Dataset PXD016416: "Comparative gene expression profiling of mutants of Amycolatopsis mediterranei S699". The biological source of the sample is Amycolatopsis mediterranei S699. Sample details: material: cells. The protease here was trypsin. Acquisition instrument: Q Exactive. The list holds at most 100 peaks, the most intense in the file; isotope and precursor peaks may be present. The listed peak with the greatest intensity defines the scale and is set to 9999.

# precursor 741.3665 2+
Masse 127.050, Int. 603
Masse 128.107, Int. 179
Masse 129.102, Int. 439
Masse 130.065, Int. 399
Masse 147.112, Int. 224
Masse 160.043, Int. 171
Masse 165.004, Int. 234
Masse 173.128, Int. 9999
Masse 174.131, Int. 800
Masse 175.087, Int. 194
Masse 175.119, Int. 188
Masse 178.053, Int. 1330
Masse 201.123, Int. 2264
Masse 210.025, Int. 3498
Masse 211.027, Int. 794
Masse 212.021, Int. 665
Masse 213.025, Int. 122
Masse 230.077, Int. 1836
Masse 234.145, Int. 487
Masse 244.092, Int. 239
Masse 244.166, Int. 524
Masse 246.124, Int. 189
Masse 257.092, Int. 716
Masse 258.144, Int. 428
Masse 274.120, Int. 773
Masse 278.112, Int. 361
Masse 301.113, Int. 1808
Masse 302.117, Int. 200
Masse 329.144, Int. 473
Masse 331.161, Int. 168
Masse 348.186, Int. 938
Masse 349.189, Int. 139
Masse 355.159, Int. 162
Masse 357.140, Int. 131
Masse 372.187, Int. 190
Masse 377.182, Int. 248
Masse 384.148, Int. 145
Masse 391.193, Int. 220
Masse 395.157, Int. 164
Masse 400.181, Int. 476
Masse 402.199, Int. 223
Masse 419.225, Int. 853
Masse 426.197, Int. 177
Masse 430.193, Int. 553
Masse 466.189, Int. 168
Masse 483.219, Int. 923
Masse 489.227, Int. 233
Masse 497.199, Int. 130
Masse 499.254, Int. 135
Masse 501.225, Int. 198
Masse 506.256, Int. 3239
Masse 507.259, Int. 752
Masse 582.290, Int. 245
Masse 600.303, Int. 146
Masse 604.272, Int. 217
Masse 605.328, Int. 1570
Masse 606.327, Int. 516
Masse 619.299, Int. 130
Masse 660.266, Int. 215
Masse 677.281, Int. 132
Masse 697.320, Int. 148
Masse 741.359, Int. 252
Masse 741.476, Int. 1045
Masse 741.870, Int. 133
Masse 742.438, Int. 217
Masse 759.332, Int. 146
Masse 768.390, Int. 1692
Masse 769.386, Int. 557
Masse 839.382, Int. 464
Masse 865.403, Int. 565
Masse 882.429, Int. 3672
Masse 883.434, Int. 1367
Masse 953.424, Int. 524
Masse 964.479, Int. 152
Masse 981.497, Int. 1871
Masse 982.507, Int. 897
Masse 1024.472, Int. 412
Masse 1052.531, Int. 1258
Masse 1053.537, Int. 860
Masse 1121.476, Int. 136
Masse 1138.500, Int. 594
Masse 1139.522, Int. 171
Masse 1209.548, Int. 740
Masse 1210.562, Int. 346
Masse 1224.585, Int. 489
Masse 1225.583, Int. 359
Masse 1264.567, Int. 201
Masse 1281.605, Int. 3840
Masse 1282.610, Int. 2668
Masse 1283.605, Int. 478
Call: TVGD(cam)AVNYVSANSK (highly likely, 90%)
Elemental formula: C62H100N18O24
Precursor error: +1.8 ppm
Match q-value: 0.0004
Taxon: Amycolatopsis mediterranei
Peak assignments:
  129.102 y1-H2O+
  147.112 y1+
  173.128 a2+
  174.131 a2+ M+1
  201.123 b2+
  230.077 int. GD(cam)
  234.145 y2+
  244.092 int. D(cam)A
  258.144 b3+
  278.112 int. NY
  301.113 int. GD(cam)A
  302.117 int. GD(cam)A M+1
  329.144 int. VGD(cam)
  331.161 y3-NH3+
  348.186 y3+
  349.189 y3+ M+1
  372.187 int. VSAN
  377.182 int. VNY
  400.181 int. VGD(cam)A
  402.199 y4-NH3+
  419.225 y4+
  430.193 b4+
  483.219 b5-H2O+
  489.227 y5-NH3+
  501.225 b5+
  506.256 y5+
  507.259 y5+ M+1
  582.290 b6-H2O+
  600.303 b6+
  605.328 y6+
  606.327 y6+ M+1
  697.320 b7-NH3+
  741.359 prec++
  768.390 y7+
  769.386 y7+ M+1
  865.403 y8-NH3+
  882.429 y8+
  883.434 y8+ M+1
  964.479 y9-NH3+
  981.497 y9+
  982.507 y9+ M+1
  1052.531 y10+
  1053.537 y10+ M+1
  1224.585 y11+
  1225.583 y11+ M+1
  1264.567 y12-NH3+
  1281.605 y12+
  1282.610 y12+ M+1
  1283.605 y12+ M+2